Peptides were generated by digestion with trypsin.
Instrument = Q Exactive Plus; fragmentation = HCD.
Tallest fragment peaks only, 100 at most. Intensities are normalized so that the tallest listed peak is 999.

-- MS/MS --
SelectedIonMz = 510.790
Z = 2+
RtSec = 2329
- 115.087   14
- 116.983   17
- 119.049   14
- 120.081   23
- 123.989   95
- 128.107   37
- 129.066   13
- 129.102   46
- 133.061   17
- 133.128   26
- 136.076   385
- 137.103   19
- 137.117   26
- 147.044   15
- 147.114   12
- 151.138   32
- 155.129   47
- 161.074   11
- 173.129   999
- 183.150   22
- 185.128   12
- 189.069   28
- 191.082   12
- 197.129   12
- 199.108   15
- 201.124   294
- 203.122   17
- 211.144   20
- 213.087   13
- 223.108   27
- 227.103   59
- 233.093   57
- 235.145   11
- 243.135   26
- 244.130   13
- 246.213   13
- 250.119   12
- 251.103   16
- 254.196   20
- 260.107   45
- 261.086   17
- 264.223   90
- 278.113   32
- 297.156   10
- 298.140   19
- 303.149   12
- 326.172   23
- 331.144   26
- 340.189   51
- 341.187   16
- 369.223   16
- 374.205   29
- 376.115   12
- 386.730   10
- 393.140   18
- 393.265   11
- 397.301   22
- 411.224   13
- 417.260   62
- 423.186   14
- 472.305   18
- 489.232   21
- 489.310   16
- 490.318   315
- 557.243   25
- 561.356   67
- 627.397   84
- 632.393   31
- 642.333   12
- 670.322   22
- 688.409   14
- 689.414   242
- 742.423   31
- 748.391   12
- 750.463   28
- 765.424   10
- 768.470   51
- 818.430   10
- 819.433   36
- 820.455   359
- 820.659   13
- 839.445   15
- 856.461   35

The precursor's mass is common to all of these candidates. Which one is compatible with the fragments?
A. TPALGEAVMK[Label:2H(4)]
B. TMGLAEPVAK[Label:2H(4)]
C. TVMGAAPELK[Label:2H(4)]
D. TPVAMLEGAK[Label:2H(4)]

C
Series b and y, matched ions: 2 for A, 2 for B, 9 for C and 2 for D.

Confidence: confident, 99%
Fragment ions:
151.14	y1
264.22	y2
393.27	y3
490.32	y4
561.36	y5
632.39	y6
689.41	y7
820.46	y8
201.12	b2
133.13	y1-H2O
246.21	y2-H2O
472.31	y4-H2O
173.13	a2
129.07	GA internal
161.07	MG-CO internal
189.07	MG internal
199.11	PE-CO internal
227.10	PE internal
243.14	EL internal
260.11	MGA internal
297.16	GAAP internal
298.14	APE internal
331.14	MGAA internal
340.19	PEL internal
411.22	APEL internal